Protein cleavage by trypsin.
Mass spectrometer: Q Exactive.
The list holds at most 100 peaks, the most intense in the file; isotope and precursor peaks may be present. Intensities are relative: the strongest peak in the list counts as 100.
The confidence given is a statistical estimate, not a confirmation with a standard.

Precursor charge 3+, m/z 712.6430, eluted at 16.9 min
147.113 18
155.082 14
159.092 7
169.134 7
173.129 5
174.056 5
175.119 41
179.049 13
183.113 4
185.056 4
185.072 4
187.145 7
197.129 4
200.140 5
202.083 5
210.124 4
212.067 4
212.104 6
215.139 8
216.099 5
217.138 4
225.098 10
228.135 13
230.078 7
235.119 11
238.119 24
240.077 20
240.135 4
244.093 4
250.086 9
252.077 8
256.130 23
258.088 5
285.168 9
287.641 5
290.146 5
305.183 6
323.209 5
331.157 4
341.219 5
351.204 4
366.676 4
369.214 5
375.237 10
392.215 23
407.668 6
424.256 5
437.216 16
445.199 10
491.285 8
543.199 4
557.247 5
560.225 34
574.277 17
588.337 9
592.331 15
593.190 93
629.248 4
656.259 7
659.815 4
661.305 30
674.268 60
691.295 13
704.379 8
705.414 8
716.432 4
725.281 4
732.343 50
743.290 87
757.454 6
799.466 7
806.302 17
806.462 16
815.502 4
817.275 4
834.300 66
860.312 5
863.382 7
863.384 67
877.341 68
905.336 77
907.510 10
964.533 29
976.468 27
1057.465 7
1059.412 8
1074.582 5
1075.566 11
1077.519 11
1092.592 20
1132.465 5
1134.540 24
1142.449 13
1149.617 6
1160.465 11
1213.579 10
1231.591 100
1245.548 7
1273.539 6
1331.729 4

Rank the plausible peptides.
- RQC[+57.0215]DNC[+57.0215]APGTLMASHFDR - near certain

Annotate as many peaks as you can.
1231.591 y11, 905.336 b7, 877.341 a7, 834.300 b6, 674.268 b5, 732.343 y6, 175.119 y1, 560.225 b4, 661.305 y5, 976.468 y8, 238.119 internal-PGT-H2O, 1134.540 y10, 256.130 internal-PGT, 806.302 a6, 574.277 y4, 437.216 y3, 155.082 internal-PG, 1142.449 b10-H2O, 1077.519 y9, 1160.465 b10, 1213.579 y11-H2O, 225.098 internal-SH, 445.199 b3, 285.168 b2, 1059.412 b9, 215.139 internal-TL, 187.145 internal-TL-CO, 230.078 internal-DN, 1245.548 a11, 863.382 y7, 656.259 b5-H2O, 1273.539 b11, 290.146 y2, 202.083 internal-DN-CO, 369.214 internal-PGTL, 557.247 y4-NH3, 1132.465 a10, 287.641 y4 2+, 366.676 y6 2+, 817.275 b6-NH3, 197.129 internal-TL-H2O, 331.157 y5 2+, 543.199 b4-NH3

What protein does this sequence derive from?
Ribosomal protein S27a, putative (PF3D7_1402500, Q8IM64), residues 119 to 136.

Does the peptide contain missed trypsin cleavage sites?
1 missed, following R1.

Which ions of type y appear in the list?
y1, y2, y3, y4, y5, y6, y7, y8, y9, y10 and y11.

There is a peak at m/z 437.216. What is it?
The peak at m/z 437.216 is assigned to y3, which represents the last 3 residues (FDR), charge 1+.